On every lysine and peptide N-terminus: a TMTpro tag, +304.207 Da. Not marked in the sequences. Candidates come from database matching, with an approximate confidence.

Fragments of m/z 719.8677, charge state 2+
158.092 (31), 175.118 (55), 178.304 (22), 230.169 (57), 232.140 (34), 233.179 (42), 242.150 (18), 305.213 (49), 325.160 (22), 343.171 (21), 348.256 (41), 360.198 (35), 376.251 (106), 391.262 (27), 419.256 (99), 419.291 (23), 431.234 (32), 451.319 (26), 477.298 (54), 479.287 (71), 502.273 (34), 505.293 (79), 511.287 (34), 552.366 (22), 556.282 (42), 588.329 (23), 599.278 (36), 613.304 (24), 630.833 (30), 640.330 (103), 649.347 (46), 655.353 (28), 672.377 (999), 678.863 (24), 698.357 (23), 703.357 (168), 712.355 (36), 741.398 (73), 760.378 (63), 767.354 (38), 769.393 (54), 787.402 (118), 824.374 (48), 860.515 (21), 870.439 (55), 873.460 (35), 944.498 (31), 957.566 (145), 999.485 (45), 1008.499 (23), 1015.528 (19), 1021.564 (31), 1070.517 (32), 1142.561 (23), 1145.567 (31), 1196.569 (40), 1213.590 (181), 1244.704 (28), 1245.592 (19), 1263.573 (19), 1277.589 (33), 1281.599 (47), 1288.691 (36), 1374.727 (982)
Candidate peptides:
1. AEM(+15.99)N(+0.98)GLAAQGR, 0.99
Modifications: oxidation on M3 and deamidation on N4
Mass error: +0.1 ppm
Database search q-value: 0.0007
Protein match: Fructose-bisphosphate aldolase C (Aldoc, P05063)
Residues: 332-342
Organism: Mus musculus
Precursor neutral mass: 1437.721 Da
Ion assignments:
ion	m/z
y1	175.118
y2	232.140
y3	360.198
y4	431.234
y5	502.273
y7	672.377
y8	787.402
b1	376.251
b2	505.293
b4	767.354
b5	824.374
b7	1008.499
y1-NH3	158.092
y3-NH3	343.171
y7-NH3	655.353
y9-CH4SO	870.439
y10-CH4SO	999.485
b3-CH4SO	588.329
b4-CH4SO	703.357
b5-CH4SO	760.378
b6-CH4SO	873.460
b7-CH4SO	944.498
a1	348.256
a2	477.298
internal GLA	242.150
tag ion	305.213

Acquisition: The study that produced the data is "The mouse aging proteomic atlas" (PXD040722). Sampled organism(s): Mus musculus. The sample: strain: C57BL/6J; genotype: wild type; mixed in run: ages 6, 15, 24 and 30 months. The enzyme used for digestion was trypsin. Run on Orbitrap Fusion Lumos.